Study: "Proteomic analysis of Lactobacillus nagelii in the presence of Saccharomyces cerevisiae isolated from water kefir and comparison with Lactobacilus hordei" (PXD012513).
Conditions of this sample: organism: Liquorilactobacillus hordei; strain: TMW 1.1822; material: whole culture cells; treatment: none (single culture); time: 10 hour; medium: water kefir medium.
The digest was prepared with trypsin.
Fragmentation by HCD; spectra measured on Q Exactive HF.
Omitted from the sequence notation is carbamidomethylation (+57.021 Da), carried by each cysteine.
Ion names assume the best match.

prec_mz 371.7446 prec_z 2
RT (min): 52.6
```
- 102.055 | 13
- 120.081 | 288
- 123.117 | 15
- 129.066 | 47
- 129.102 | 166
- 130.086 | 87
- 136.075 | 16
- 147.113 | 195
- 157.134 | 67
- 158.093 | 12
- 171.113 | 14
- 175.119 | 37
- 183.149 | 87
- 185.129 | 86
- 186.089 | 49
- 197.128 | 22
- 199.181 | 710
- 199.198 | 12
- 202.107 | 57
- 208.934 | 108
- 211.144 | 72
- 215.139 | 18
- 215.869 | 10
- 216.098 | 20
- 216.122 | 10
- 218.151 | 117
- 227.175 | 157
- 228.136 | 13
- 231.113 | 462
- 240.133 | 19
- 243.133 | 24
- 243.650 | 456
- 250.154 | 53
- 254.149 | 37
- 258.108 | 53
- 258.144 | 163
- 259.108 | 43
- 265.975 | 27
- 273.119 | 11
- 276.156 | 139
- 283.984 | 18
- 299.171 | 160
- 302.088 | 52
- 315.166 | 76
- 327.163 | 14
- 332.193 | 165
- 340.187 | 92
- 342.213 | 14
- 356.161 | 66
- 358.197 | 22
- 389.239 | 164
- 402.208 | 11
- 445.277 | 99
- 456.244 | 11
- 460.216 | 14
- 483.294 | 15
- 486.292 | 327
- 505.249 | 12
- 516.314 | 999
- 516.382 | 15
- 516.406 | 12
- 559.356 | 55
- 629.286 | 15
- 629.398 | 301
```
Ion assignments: 147.11: y1 | 218.15: y2 | 332.19: y3 | 445.28: y4 | 516.31: y5 | 629.40: y6 | 227.18: b2 | 129.10: y1-H2O | 130.09: y1-NH3 | 315.17: y3-NH3 | 199.18: a2 | 157.13: int LA-CO | 158.09: int NA-CO | 185.13: int LA | 186.09: int NA | 228.14: int LN | 299.17: int ALN
Best candidate: LLALNAK
Certainty: 0.99
Mods: none
Calculated mass: 741.4749 Da
Error: -0.3 ppm
Backbone bonds with an ion: 6 of 6
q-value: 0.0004
Protein: Protein DltD (BSQ49_03775, A0A3S6QSX0)
Location: 172-178
Protein's organism: Liquorilactobacillus hordei
Stretches of unproven order: none